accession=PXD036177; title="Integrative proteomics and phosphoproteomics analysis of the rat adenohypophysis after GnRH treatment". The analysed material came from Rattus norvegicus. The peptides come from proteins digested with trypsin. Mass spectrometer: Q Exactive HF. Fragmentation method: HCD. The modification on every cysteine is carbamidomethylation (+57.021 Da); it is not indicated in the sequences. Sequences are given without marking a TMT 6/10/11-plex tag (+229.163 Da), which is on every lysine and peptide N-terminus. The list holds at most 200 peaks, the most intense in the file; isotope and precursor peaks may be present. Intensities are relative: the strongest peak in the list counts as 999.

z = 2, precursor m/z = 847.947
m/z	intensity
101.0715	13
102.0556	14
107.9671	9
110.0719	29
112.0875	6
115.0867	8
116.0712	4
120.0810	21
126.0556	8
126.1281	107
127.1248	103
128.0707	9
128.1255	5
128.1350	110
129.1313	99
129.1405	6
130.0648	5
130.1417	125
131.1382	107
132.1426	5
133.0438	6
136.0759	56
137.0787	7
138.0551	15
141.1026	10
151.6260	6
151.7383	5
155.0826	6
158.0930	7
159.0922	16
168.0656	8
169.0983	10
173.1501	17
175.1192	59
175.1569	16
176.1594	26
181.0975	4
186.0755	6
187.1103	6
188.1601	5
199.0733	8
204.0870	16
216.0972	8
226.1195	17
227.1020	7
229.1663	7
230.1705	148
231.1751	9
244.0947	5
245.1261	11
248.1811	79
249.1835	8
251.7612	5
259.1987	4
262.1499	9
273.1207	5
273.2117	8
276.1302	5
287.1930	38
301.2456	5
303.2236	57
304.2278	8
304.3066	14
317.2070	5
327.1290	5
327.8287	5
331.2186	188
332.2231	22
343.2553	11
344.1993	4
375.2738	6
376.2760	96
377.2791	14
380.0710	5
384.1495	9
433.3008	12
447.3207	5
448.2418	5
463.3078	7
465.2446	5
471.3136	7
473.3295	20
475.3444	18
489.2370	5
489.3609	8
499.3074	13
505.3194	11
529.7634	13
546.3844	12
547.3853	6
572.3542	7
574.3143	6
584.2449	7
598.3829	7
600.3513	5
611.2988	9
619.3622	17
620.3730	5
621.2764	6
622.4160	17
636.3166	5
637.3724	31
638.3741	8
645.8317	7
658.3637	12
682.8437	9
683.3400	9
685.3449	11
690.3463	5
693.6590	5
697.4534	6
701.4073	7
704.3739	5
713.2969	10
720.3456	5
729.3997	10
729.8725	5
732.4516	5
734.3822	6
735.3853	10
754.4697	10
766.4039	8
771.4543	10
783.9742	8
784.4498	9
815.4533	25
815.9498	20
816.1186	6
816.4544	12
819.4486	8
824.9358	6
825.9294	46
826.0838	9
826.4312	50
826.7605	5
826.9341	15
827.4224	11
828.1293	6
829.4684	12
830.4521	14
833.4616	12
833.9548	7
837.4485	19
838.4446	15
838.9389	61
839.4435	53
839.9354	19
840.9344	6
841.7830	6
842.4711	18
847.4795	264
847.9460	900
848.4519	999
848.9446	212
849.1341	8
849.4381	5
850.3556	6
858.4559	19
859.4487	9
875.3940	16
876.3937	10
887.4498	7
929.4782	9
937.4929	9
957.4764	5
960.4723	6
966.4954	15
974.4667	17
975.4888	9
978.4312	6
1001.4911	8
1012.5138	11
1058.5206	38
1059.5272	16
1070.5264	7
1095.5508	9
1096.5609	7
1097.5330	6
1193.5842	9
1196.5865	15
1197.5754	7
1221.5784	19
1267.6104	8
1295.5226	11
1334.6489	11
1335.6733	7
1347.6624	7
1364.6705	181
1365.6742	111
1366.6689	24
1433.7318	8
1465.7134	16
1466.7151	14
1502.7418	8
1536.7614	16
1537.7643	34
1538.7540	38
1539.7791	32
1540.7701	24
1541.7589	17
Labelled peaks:
102.0556: imm. E
112.0875: imm. R-17
126.1281: reporter
127.1248: reporter
128.1255: reporter
128.1350: reporter
129.1313: reporter
129.1405: reporter
130.1417: reporter
131.1382: reporter
132.1426: reporter 13C
136.0759: imm. Y
137.0787: imm. Y 13C
141.1026: internal PA-28
158.0930: y1-17
169.0983: internal PA
175.1192: y1
230.1705: intact tag
231.1751: intact tag 13C
245.1261: y2-17
262.1499: y2
303.2236: a1
304.2278: a1 13C
331.2186: b1
332.2231: b1 13C
344.1993: y3-17
471.3136: a3
499.3074: b3
600.3513: b4
619.3622: y5-18
637.3724: y5
638.3741: y5 13C
682.8437: y12^2
683.3400: y12^2 13C
701.4073: a5
729.3997: b5
766.4039: y6
819.4486: y7-18
830.4521: a6
837.4485: y7
838.4446: y7 13C
838.9389: prec-18^2
839.4435: prec-18^2 13C
847.9460: prec^2
848.4519: prec^2 13C
858.4559: b6
929.4782: b7
966.4954: y8
1058.5206: b8
1059.5272: b8 13C
1095.5508: y9
1096.5609: y9 13C
1193.5842: a9
1196.5865: y10
1221.5784: b9
1267.6104: y11
1334.6489: b10
1347.6624: y12-17
1364.6705: y12
1365.6742: y12 13C
1366.6689: y12 13C2
1433.7318: b11
1502.7418: b12-18
Peptide candidates: {"TPATEEAEYLVSR": "very high, 99%"}
Intensity explained: 66%
Cleavages seen: 12 of 12
Order not shown by the fragments: none